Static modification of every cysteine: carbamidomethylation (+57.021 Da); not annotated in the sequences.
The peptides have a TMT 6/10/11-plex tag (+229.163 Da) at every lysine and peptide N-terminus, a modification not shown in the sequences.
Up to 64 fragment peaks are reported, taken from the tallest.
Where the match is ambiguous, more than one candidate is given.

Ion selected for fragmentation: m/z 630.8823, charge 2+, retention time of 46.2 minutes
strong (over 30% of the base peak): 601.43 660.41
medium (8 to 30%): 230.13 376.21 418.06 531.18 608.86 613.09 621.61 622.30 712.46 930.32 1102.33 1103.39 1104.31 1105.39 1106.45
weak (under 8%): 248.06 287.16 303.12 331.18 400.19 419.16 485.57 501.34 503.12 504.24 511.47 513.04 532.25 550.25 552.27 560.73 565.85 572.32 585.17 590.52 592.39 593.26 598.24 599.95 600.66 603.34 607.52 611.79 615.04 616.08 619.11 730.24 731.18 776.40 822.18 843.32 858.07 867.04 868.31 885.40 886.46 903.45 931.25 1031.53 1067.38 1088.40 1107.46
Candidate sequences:
1. TSLEPQK - confident
Modified residues: only the fixed ones
Chemical formula: C50[13C]8H99N11[15N]2O17
Theoretical neutral mass: 1259.7491 Da
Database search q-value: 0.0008
Organism: Mus musculus
Order not shown by the fragments: none
Fragment annotation: 376.21 = y_1, 504.24 = y_2, 601.43 = y_3, 730.24 = y_4, 843.32 = y_5, 930.32 = y_6, 331.18 = b_1, 418.06 = b_2, 531.18 = b_3, 660.41 = b_4, 885.40 = b_6, 712.46 = y_4-H2O, 400.19 = b_2-H2O, 868.31 = b_6-NH3, 303.12 = a_1, 503.12 = a_3, 621.61 = precursor-H2O^2+, 419.16 = b_2 13C, 532.25 = b_3 13C, 731.18 = y_4 13C, 886.46 = b_6 13C, 931.25 = y_6 13C

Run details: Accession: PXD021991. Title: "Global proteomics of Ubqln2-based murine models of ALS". Organisms in this study: Homo sapiens and Mus musculus. The sample: material: hippocampus; tmt channels: Ubqln2 knockout and wild type littermates mixed; method: TMT10-plex SPS-MS3, Orbitrap Fusion; fraction: 5. The digesting enzyme was trypsin. Precursor fragmentation: CID. Fragment m/z values are accurate only to about 0.5.